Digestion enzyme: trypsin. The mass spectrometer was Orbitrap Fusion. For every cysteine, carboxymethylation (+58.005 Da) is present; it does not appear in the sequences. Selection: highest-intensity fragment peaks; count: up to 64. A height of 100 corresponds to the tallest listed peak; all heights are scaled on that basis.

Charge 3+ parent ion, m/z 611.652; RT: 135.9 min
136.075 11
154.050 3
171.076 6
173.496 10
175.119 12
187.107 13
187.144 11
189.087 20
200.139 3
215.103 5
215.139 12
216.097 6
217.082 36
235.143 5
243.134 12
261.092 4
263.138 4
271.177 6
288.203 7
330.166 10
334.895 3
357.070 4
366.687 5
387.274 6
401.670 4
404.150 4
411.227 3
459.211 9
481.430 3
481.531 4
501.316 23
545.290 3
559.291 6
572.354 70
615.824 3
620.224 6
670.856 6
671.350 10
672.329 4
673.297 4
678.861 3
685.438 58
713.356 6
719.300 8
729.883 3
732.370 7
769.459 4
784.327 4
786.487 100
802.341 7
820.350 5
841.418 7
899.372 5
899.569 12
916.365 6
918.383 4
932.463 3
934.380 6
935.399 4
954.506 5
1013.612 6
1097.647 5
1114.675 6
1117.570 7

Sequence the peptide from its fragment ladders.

The precursor m/z of 611.652 at charge 3+ translates to a neutral mass of 1831.934 Da.

The y series goes from the C-terminus, and its starting value is water plus a proton (19.018):
y1 175.119: +156.101 = R
y2 288.203: +113.084 = L/I
y3 387.274: +99.071 = V
y4 501.316: +114.042 = N
y5 572.354: +71.038 = A
y6 685.438: +113.084 = L/I
y7 786.487: +101.049 = T
y8 899.569: +113.082 = L/I
y9 1013.612: +114.043 = N
y10 1114.675: +101.063 = T
What is left from the last y ion to MH+: 718.27 = a stretch that the mass alone does not identify

b series | from N-terminus | start H+ (1.007):
b2 217.082: +216.075 = a gap, perhaps D + T, or E + S
b3 330.166: +113.084 = L/I
b4 459.211: +129.045 = E
b5 620.224: +161.013 = C(+58.01)
b6 719.300: +99.076 = V
b7 820.350: +101.050 = T
b8 934.380: +114.030 = N

From these steps alone: [216.075 Da]LECVTNLTLANVLR. Any L could be I.

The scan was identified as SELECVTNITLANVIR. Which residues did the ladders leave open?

SE weighs 216.075, for the gap of 216.075.
The peptide's calculated mass is 1831.935 Da.

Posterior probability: 99%
Peak assignments:
y1: 175.12
IT-CO internal: 187.14
a2: 189.09
IT internal: 215.14
TN internal: 216.10
b2: 217.08
EL internal: 243.13
CV internal: 261.09
y2-NH3: 271.18
y2: 288.20
b3: 330.17
y3: 387.27
LEC internal: 404.15
b4: 459.21
y4: 501.32
y5: 572.35
b5: 620.22
y12-H2O++: 678.86
y6: 685.44
b6: 719.30
y7-NH3: 769.46
y7: 786.49
b7-H2O: 802.34
b7: 820.35
y8: 899.57
b8-H2O: 916.37
b8: 934.38
y9: 1013.61
y10-NH3: 1097.65
y10: 1114.68